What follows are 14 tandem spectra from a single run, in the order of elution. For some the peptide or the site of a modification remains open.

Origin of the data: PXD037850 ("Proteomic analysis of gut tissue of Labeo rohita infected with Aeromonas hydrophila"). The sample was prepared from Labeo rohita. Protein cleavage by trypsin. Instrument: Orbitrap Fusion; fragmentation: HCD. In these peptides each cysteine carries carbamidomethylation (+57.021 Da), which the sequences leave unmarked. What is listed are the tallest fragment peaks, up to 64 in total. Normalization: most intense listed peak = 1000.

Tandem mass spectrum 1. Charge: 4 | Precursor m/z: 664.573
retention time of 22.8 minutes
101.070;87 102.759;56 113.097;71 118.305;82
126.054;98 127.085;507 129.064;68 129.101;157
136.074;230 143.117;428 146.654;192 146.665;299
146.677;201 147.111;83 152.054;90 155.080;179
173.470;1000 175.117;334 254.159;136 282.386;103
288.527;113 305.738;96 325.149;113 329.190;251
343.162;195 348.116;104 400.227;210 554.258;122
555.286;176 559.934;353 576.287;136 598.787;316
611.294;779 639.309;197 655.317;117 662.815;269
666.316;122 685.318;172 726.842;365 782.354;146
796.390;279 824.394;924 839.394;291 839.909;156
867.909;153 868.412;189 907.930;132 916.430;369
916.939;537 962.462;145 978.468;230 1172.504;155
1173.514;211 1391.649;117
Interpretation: RPEQQGQPGPQQQGGQGEGRPPADR (high)
Annotation:
mz,ion
824.394,b7
611.294,y18 3+
916.939,y18 2+ isotope
127.085,int(PG-CO)
916.430,y18 2+
726.842,y14 2+
559.934,y16 3+
175.117,y1
598.787,y12 2+
839.394,y16 2+
662.815,y13 2+
978.468,b9
639.309,b5
868.412,y17 2+ isotope
155.080,int(PG)
555.286,y5
867.909,y17 2+
782.354,y15-NH3 2+
254.159,b2
907.930,y18-NH3 2+
666.316,b12 2+
101.070,Imm-Q

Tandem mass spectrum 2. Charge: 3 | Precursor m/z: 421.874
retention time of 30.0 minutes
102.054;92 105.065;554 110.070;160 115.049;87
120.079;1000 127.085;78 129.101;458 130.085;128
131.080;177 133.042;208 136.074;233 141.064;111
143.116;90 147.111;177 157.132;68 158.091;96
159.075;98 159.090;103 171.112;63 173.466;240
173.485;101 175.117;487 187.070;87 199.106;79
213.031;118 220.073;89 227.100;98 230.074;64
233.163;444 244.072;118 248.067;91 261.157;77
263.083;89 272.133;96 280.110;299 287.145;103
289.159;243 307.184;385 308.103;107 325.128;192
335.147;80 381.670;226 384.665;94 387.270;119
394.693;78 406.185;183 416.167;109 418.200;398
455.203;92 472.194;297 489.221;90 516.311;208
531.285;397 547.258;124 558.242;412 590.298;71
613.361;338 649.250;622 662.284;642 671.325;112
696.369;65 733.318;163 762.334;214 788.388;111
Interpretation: FRENDALENR (very high)
Annotation:
mz,ion
120.079,Imm-F
662.284,b5
175.117,y1
418.200,y3
531.285,y4
289.159,y2
733.318,b6
547.258,b4
287.145,b2-NH3
272.133,y2-NH3
158.091,y1-NH3
102.054,Imm-E

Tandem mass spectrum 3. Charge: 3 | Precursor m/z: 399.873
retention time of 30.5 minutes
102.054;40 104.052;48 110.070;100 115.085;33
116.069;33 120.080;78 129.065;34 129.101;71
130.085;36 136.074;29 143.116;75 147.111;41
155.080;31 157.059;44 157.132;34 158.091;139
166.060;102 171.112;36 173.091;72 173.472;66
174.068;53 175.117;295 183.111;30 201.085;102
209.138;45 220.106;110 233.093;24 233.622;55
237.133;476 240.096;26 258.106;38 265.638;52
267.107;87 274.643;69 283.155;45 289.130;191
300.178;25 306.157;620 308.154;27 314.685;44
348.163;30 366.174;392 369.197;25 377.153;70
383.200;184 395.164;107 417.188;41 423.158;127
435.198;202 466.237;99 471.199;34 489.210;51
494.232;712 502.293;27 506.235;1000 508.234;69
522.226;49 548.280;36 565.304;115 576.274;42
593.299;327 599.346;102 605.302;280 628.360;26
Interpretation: VHEQVVAEMR (very high)
From protein: Myosin-9 (ROHU_007239, A0A498MEV5)
Annotation:
mz,ion
506.235,y4
494.232,b4
306.157,y2
237.133,b2
366.174,b3
593.299,b5
175.117,y1
605.302,y5
435.198,y3
289.130,y2-NH3
158.091,y1-NH3
565.304,a5
395.164,int(HEQ)
201.085,int(AE)
110.070,Imm-H
466.237,a4
267.107,int(HE)
143.116,int(VA-CO)
173.091,int(AE-CO)
377.153,int(HEQ-H2O)
489.210,y4-NH3
104.052,Imm-M
209.138,a2
576.274,b5-NH3
417.188,y3-H2O
102.054,Imm-E
258.106,int(EQ)
171.112,int(VA)
348.163,b3-H2O
240.096,int(EQ-H2O)

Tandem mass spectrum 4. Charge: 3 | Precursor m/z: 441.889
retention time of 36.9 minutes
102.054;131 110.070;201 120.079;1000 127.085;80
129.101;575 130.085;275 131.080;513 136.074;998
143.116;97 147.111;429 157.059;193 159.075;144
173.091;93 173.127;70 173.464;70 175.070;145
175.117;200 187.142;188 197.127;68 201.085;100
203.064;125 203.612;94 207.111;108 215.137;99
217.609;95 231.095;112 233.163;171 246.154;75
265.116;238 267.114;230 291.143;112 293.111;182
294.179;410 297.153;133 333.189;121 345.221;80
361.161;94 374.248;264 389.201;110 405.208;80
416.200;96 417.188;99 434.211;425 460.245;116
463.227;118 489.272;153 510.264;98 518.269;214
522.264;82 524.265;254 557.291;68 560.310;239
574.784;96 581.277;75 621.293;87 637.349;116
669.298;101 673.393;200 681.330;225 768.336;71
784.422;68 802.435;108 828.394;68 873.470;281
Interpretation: SAYEAELADARK (very high)
From protein: Lamin-A-like protein (ROHU_016824, A0A498NJ74)
Annotation:
mz,ion
136.074,Imm-Y
129.101,y1-H2O
131.080,a2
147.111,y1
873.470,y8
130.085,y1-NH3
374.248,y3
560.310,y5
673.393,y6
489.272,y4
159.075,b2
102.054,Imm-E
802.435,y7
784.422,y7-H2O

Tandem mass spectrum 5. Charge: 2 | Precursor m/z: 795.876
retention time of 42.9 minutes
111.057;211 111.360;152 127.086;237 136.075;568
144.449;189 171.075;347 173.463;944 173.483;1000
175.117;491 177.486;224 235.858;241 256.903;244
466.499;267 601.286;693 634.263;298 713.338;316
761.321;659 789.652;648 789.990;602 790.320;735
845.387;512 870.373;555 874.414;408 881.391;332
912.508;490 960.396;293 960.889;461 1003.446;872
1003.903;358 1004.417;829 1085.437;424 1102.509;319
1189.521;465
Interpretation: VTNSSVEICPAEER (high)
From protein: F-box only 44-like isoform X1 (ROHU_030204, A0A498LS30)
Annotation:
mz,ion
1003.446,y8
601.286,y5
761.321,y6
175.117,y1
874.414,y7
1102.509,y9

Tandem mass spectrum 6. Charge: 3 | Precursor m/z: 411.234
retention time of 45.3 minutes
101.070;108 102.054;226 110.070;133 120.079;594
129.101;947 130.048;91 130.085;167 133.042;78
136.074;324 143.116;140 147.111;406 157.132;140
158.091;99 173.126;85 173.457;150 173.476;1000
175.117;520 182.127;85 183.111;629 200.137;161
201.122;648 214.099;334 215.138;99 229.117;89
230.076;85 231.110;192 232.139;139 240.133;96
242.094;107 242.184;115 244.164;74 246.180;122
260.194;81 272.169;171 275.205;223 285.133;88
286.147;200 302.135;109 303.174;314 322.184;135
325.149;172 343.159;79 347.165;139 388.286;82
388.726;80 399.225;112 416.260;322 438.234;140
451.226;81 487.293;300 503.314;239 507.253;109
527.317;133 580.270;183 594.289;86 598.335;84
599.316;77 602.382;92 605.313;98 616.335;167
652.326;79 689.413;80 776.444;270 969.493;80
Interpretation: QVDLSSVDLKK (very high)
From protein: Mesencephalic astrocyte-derived neurotrophic factor (ROHU_007139, A0A498MIU3)
Annotation:
mz,ion
129.101,y1-H2O
147.111,y1
776.444,y7
503.314,y4
275.205,y2
325.149,b3-H2O
130.085,y1-NH3
200.137,a2
438.234,b4-H2O
101.070,a1
602.382,y5
388.286,y3
388.726,y7 2+
689.413,y6
343.159,b3

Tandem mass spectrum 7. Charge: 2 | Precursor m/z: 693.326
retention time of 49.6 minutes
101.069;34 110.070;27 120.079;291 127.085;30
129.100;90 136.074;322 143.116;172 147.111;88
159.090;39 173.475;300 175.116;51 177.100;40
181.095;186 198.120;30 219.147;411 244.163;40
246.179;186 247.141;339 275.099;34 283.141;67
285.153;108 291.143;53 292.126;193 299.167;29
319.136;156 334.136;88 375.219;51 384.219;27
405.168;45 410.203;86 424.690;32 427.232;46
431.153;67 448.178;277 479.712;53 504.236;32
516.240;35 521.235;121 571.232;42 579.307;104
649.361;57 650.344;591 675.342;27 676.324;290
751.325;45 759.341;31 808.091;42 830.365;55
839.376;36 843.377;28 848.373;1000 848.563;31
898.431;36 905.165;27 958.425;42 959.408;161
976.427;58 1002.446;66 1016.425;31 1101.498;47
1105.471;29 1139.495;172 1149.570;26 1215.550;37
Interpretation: VFYQPTEGGEMK (very high)
Annotation:
mz,ion
848.373,y8
219.147,a2
247.141,b2
136.074,Imm-Y
120.079,Imm-F
292.126,int(YQ)
1139.495,y10
959.408,y9-NH3
521.235,y5
129.100,y1-H2O
147.111,y1
410.203,b3
976.427,y9
830.365,y8-H2O
479.712,y9-H2O 2+
751.325,y7
571.232,int(PTEGGE)
958.425,y9-H2O
101.069,Imm-Q
424.690,y8 2+

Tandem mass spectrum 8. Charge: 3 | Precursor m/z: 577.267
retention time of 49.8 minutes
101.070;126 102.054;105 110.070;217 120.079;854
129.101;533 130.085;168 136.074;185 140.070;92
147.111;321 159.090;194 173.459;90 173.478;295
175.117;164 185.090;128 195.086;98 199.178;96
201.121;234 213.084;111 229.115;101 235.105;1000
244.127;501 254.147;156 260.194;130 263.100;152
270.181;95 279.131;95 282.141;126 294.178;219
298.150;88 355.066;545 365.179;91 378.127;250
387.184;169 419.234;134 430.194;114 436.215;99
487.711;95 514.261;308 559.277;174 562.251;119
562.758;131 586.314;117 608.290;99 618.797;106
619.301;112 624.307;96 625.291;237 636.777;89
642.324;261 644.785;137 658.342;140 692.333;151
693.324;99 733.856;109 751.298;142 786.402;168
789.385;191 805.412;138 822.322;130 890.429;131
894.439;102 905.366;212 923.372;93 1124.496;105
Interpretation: ETQGHESATFQGYFK (high)
Annotation:
mz,ion
120.079,Imm-F
129.101,y1-H2O
147.111,y1
514.261,y4
642.324,y5
625.291,y5-NH3
294.178,y2
110.070,Imm-H
789.385,y6
136.074,Imm-Y
130.085,y1-NH3
751.298,b7-H2O
890.429,y7
822.322,b8-H2O
101.070,Imm-Q
213.084,b2-H2O
102.054,a1
923.372,b9-H2O

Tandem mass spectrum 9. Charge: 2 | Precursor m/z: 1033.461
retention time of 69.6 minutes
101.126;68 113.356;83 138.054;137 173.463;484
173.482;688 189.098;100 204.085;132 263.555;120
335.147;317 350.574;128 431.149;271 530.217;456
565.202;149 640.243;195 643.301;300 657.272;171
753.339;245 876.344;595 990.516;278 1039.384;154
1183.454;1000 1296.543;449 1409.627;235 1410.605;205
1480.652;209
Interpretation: LDNNEALLGSYPVDDDCR (high)
From protein: Tubulin-folding cofactor B (H4Q32_013949, A0ABQ8LUJ4)
Annotation:
mz,ion
1183.454,y10
876.344,y7
1296.543,y11
335.147,y2
753.339,b7-NH3
1409.627,y12
1480.652,y13
640.243,b6-NH3
657.272,b6
565.202,y4

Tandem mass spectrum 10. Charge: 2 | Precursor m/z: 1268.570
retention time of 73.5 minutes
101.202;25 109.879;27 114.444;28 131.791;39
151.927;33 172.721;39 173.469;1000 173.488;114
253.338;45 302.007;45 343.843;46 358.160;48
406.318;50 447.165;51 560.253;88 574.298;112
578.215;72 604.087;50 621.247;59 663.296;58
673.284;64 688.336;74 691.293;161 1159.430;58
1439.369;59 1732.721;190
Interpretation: IMTTDEIPVDVDECTENPGICK (low)
Annotation:
mz,ion
1732.721,y15
691.293,b6
574.298,y5
688.336,y6
673.284,b6-H2O
358.160,int(DEI)

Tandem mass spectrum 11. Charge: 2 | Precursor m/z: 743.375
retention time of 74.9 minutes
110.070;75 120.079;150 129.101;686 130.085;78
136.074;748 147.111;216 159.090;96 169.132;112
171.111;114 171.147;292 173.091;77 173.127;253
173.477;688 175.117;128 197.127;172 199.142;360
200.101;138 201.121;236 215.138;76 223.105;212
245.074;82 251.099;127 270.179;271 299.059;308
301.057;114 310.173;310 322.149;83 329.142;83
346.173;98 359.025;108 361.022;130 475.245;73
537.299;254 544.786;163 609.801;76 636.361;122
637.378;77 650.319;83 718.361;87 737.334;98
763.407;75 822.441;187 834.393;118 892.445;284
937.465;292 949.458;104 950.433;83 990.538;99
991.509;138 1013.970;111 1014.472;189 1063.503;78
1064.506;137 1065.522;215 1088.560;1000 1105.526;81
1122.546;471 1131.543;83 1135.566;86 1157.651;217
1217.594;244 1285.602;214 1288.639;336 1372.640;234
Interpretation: ISYGQDWVNIYK (very high)
From protein: Beta-hexosaminidase (H4Q32_002859, A0ABQ8MP34)
Annotation:
mz,ion
136.074,Imm-Y
129.101,y1-H2O
1122.546,y9
310.173,y2
937.465,y7
537.299,y4
173.127,a2
201.121,b2
1372.640,y11
147.111,y1
1065.522,y8
1285.602,y10
822.441,y6
636.361,y5
346.173,b3-H2O
159.090,Imm-W
1105.526,y9-NH3
130.085,y1-NH3

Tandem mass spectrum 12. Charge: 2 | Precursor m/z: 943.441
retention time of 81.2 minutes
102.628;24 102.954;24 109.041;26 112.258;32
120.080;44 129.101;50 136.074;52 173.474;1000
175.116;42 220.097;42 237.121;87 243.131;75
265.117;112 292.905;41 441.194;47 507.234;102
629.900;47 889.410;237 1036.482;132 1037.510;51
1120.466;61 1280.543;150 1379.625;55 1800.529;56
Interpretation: TYLEVEDFPTDLCQR (high)
From protein: Diacylglycerol kinase (ROHU_007922, A0A498MAV5)
Annotation:
mz,ion
889.410,y7
1280.543,y10
1036.482,y8
265.117,b2
507.234,b4
237.121,a2
1379.625,y11
136.074,Imm-Y
120.080,Imm-F
175.116,y1

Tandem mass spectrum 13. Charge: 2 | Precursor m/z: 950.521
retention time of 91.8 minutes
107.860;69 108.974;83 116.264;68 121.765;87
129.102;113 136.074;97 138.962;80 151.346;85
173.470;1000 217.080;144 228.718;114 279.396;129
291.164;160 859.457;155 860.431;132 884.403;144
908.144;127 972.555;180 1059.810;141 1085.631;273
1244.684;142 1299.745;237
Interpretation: SEIGDVTILINNAGIVSGK (high)
From protein: Epidermal retinol dehydrogenase 2-like protein (ROHU_026768, A0A498M8Z9)
Annotation:
mz,ion
1085.631,y11
1299.745,y13
972.555,y10
291.164,y3
859.457,y9
217.080,b2
129.102,y1-H2O

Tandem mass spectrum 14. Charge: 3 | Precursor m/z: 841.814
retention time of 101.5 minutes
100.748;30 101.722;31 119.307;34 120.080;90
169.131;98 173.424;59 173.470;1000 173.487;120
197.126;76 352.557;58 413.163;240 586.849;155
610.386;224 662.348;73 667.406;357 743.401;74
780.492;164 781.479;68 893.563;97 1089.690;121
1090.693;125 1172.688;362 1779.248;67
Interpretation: FSSAVGLVTIVECAPVLLGPPVLGK (low)
Annotation:
mz,ion
667.406,y7
610.386,y6
780.492,y8
1090.693,y11 isotope
1089.690,y11
120.080,Imm-F
743.401,b8-H2O
662.348,b7